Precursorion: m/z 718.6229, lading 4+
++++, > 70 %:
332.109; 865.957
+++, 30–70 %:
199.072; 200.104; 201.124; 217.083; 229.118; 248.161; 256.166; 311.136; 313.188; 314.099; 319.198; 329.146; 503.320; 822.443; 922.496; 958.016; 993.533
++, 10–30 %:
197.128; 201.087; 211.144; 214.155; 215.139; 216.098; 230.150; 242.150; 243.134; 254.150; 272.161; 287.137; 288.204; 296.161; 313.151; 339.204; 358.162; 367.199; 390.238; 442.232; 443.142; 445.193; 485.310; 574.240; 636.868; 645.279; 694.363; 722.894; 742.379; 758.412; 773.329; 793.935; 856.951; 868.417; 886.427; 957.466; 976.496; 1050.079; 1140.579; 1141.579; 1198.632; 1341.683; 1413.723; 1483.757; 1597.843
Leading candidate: N(+0.98)TDLEAQLAALSGAAGDKDRLAADLAATK (0.95)
Modified residues: deamidation on N1
Chemical formula: C120H203N35O46
Theoretical neutral mass: 2870.4621 Da
Precursor error: +0.1 ppm
Matched intensity: 86%
Bond coverage: 19 of 28
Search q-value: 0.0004
Protein: Putative Outer membrane protein, OmpA/MotB family (NITMOv2_0198, A0A0K2G6R5)
Position in protein: 141-169
Taxon: Nitrospira moscoviensis
Observed mass: 2870.462 Da
Order not fixed by the main ion series: N1-T2, G16-D17, K18-D24, T28-K29
Assigned peaks: 199.07 [b2-H2O]; 200.10 [internal-AQ]; 201.09 [internal-EA]; 201.12 [internal-LS]; 214.16 [internal-QL-CO]; 215.14 [internal-LE-CO]; 216.10 [internal-SGA]; 217.08 [b2]; 229.12 [internal-DL]; 230.15 [y2-H2O]; 242.15 [internal-QL]; 243.13 [internal-LE]; 248.16 [y2]; 254.15 [internal-ALS-H2O]; 256.17 [internal-LAA]; 272.16 [internal-ALS]; 287.14 [internal-SGAA]; 311.14 [internal-EAQ-H2O]; 313.19 [internal-AQL]; 314.10 [b3-H2O]; 319.20 [y3]; 329.15 [internal-EAQ]; 332.11 [b3]; 358.16 [internal-DLE]; 390.24 [y4]; 442.23 [internal-LEAQ]; 445.19 [b4]; 485.31 [y5-H2O]; 503.32 [y5]; 574.24 [b5]; 636.87 [y12++]; 645.28 [b6]; 722.89 [y14++]; 758.41 [y15++]; 773.33 [b7]; 793.94 [y16++]; 822.44 [y17++]; 856.95 [y18-H2O++]; 865.96 [y18++]; 868.42 [b8-H2O]; 886.43 [b8]; 922.50 [y19++]; 957.47 [b9]; 958.02 [y20++]; 993.53 [y21++]; 1050.08 [y22++]; 1141.58 [b11]

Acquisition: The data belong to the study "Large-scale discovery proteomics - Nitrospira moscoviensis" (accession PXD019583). Taxonomy: Nitrospira moscoviensis. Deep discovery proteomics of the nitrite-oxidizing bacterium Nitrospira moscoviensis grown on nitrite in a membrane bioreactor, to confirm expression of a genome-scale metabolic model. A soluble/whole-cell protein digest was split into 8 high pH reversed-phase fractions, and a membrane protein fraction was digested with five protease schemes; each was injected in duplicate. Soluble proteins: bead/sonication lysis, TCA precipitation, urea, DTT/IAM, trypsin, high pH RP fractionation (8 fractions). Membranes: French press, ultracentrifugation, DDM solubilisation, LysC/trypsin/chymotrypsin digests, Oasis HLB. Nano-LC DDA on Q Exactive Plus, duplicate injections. Sample details: strain: M-1; genome: NZ_CP011801.1; material: cells; medium: NOB mineral salts medium with nitrite; setting: membrane bioreactor, steady state; extract: membrane protein fraction (DDM solubilised). enzyme=trypsin.